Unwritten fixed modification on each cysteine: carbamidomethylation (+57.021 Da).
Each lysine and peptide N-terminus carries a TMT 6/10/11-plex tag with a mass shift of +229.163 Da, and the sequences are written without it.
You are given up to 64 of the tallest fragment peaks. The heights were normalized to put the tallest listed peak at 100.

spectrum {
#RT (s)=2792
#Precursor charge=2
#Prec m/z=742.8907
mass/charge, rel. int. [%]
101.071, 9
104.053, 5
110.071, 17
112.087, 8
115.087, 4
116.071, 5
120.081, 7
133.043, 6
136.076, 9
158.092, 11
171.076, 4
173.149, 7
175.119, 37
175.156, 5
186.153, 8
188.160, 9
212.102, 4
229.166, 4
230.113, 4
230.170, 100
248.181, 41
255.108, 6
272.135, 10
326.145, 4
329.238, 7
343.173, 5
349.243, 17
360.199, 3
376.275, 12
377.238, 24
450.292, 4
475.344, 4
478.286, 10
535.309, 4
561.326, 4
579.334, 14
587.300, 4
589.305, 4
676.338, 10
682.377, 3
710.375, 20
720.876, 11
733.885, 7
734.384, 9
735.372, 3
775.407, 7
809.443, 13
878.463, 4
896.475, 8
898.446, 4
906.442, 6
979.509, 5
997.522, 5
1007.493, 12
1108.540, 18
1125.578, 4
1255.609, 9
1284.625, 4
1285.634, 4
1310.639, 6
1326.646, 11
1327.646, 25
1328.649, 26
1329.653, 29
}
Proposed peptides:
1. FTTMVSTQANR [0.99]
Modifications: only the fixed ones | Chemical formula: C60[13C]4H106N17[15N]O20S | Precursor mass error: +0.8 ppm | Share of listed intensity explained: 59% | Bond coverage: 9 of 10 | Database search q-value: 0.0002 | Protein's organism: Oreochromis niloticus | Precursor neutral mass: 1483.767 Da | Order not fixed by the main ion series: A9-N10
Peak identities:
- y1 +R, 175.12
- y3 +AN, 360.20
- y5 +TQ, 589.31
- y6 +S, 676.34
- y7 +V, 775.41
- y8 +M, 906.44
- y9 +T, 1007.49
- y10 +T, 1108.54
- b1 +F, 377.24
- b2 +T, 478.29
- b3 +T, 579.33
- b4 +M, 710.38
- b5 +V, 809.44
- b6 +S, 896.48
- b7 +T, 997.52
- b8 +Q, 1125.58
- y1-NH3, 158.09
- y2-NH3, 272.14
- y3-NH3, 343.17
- b3-H2O, 561.33
- b6-H2O, 878.46
- b7-H2O, 979.51
- a1, 349.24
- a2, 450.29
- a4, 682.38
- parent-H2O++, 733.89
- int(TQ-H2O), 212.10
- int(TQ), 230.11
- imm(Q), 101.07
- imm(M), 104.05
- imm(R-NH3), 112.09
- imm(F), 120.08
- cleaved tag, 230.17
- parent-H2O++ 13C, 734.38

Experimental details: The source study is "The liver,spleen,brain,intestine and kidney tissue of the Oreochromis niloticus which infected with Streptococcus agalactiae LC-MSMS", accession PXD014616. Sample organism: Oreochromis niloticus niloticus. Cleaved with trypsin. The instrument was Q Exactive, and the fragmentation method was HCD.